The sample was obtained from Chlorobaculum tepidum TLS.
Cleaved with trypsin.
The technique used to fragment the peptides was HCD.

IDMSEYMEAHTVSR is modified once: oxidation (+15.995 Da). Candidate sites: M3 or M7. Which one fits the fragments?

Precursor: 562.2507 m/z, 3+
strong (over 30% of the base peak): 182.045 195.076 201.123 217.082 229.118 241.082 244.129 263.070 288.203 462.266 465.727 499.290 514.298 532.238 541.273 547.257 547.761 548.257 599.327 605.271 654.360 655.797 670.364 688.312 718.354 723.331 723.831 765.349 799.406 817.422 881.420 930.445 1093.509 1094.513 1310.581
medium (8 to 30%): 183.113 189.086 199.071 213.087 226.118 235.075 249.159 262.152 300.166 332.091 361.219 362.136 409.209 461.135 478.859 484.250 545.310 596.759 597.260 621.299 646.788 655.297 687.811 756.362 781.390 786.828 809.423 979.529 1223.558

It is M3, and not M7, that fits y9 2+ at 547.257, y8 at 930.445 and y9 at 1093.509. It is on M3, making the peptide IDM(+15.99)SEYMEAHTVSR.

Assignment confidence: secure
Fragment matches:
262.15 → y2
361.22 → y3
462.27 → y4
599.33 → y5
300.17 → y5 2+
670.36 → y6
799.41 → y7
930.45 → y8
465.73 → y8 2+
1093.51 → y9
547.26 → y9 2+
655.30 → y11 2+
229.12 → b2
781.39 → y7-H2O
646.79 → y11-NH3 2+
201.12 → a2
547.76 → y9 2+ iso1
548.26 → y9 2+ iso2
655.80 → y11 2+ iso1
1094.51 → y9 iso1